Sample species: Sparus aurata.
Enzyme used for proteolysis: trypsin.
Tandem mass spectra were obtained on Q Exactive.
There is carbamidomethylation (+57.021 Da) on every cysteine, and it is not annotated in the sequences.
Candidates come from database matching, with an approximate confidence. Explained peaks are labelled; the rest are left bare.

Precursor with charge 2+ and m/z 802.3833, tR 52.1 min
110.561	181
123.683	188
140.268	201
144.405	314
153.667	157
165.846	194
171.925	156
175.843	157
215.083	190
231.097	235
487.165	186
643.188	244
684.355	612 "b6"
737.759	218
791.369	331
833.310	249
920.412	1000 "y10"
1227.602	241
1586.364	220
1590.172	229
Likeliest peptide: TTNRNPGGGGNSTQSR
Assignment confidence: possible, 60%
Observed mass: 1602.752 Da